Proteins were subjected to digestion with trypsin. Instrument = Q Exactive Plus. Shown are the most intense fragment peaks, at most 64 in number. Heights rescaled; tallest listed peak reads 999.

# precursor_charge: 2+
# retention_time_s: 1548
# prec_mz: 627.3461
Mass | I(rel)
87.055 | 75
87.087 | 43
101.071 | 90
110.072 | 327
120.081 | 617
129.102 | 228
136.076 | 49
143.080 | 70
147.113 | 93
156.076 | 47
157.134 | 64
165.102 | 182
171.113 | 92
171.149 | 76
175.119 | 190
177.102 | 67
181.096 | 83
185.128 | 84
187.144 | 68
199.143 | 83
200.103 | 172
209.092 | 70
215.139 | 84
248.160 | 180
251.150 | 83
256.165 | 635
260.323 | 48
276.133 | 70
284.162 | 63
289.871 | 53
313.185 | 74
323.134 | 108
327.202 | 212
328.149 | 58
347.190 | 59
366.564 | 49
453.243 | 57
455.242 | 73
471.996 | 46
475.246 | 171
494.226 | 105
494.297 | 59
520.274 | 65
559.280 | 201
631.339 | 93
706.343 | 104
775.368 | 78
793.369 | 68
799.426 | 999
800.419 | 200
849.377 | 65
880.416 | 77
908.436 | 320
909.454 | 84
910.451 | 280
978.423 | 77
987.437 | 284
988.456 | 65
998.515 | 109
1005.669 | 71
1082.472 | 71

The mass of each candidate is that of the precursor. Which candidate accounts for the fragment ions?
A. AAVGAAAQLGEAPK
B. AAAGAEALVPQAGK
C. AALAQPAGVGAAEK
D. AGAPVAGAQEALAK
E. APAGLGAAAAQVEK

AALAQPAGVGAAEK, candidate C.

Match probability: 99%
Explained peaks: 799.43: y9 | 256.17: b3 | 910.45: y10-NH3 | 129.10: y1-H2O | 327.20: b4 | 200.10: internal-GAA | 475.25: y5 | 998.52: y11 | 147.11: y1 | 631.34: y7 | 101.07: imm(Q) | 313.19: internal-LAQ | 455.24: y10-H2O++ | 143.08: b2 | 347.19: y3 | 453.24: internal-PAGVGA